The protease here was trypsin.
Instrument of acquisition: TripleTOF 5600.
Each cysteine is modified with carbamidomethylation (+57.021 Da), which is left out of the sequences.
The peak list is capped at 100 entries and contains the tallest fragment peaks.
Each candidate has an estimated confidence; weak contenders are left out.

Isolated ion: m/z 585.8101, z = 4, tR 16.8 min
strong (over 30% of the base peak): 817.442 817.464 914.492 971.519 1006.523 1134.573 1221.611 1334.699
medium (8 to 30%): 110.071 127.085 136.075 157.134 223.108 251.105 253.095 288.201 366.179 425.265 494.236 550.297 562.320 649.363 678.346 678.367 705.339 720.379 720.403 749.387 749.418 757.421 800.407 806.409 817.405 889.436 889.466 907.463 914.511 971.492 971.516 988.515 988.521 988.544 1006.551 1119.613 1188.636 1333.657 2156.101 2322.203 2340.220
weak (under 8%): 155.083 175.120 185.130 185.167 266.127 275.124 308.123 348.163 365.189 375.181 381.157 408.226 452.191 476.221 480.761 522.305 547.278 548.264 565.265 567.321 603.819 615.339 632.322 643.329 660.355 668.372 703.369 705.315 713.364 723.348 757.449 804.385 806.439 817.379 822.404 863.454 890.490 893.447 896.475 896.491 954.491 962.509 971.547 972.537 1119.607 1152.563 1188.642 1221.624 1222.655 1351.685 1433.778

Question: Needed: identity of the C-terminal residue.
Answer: Arginine [R].

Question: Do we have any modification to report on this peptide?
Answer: None.

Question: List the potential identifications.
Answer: AILDHQAGTVISYGPPASHHLR - very high, 99%

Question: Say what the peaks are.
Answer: 175.12 (y1), 288.20 (y2), 425.27 (y3), 562.32 (y4), 649.36 (y5), 720.38 (y6), 817.44 (y7), 914.49 (y8), 971.52 (y9), 1134.57 (y10), 1221.61 (y11), 1334.70 (y12), 1433.78 (y13), 643.33 (y18(3+)), 2156.10 (y20), 185.13 (b2), 550.30 (b5), 678.37 (b6), 749.39 (b7), 806.41 (b8), 907.46 (b9), 1006.52 (b10), 1119.61 (b11), 603.82 (b12(2+)), 408.23 (y3-NH3), 632.32 (y5-NH3), 703.37 (y6-NH3), 800.41 (y7-NH3), 896.49 (y8-H2O), 954.49 (y9-NH3), 660.36 (b6-H2O), 889.47 (b9-H2O), 988.52 (b10-H2O), 1188.64 (b12-H2O), 1351.69 (b13-H2O), 705.34 (b14-NH3(2+)), 157.13 (a2), 522.31 (a5), 2340.22 (p), 127.09 (GP-CO internal), 155.08 (GP internal), 223.11 (SY-CO internal), 251.11 (SY internal), 253.10 (DH internal), 266.13 (HQ internal), 275.12 (HH internal), 308.12 (SYG internal), 366.18 (LDH internal), 381.16 (DHQ internal), 452.19 (DHQA internal), 494.24 (LDHQ internal), 110.07 (imm. H), 136.08 (imm. Y)